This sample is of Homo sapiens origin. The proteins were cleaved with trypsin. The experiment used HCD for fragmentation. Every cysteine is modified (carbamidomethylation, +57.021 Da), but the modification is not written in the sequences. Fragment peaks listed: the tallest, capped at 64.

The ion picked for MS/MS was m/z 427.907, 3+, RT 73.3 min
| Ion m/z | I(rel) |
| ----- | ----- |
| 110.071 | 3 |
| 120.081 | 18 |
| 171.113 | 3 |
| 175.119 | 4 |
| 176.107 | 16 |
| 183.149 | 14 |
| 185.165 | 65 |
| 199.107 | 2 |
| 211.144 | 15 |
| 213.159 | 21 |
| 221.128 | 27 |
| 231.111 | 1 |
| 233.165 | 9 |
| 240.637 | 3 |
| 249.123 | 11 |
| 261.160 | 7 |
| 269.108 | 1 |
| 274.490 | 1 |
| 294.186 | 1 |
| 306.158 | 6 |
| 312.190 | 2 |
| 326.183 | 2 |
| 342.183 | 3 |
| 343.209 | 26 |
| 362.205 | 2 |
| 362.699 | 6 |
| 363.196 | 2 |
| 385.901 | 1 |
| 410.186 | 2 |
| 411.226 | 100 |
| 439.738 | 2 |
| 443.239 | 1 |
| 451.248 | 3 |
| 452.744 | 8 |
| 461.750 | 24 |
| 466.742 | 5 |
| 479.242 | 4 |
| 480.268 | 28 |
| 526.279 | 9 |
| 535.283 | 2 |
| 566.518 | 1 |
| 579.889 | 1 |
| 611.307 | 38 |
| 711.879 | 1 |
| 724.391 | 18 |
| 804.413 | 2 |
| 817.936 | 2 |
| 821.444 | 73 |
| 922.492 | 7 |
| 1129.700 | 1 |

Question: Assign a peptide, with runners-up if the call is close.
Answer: VLFTPLMHPAR
How sure: high, 99%

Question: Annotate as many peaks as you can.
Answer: 411.226: y7^2, 821.444: y7, 185.165: a2, 611.307: y5, 480.268: y4, 221.128: int FT-CO, 343.209: y3, 461.750: y8^2, 213.159: b2, 120.081: imm F, 724.391: y6, 211.144: int PL, 183.149: int PL-CO, 249.123: int FT, 233.165: int LF-CO, 526.279: y9-H2O^2, 452.744: y8-H2O^2, 922.492: y8, 261.160: int LF, 306.158: y5^2, 362.699: y6^2, 175.119: y1, 479.242: int PLMH, 342.183: int PLM, 240.637: y4^2, 110.071: imm H, 171.113: int TP-CO, 535.283: y9^2, 199.107: int TP, 312.190: int TPL, 326.183: y3-NH3, 804.413: y7-NH3, 362.205: int LFT, 231.111: int FT-H2O, 269.108: int MH

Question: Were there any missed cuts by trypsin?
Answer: None.

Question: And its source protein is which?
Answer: Lipid transferase CIDEA (CIDEA, O60543), residues 25 to 35.

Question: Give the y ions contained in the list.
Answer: y1, y3, y4, y5, y6, y7, y8 and y9.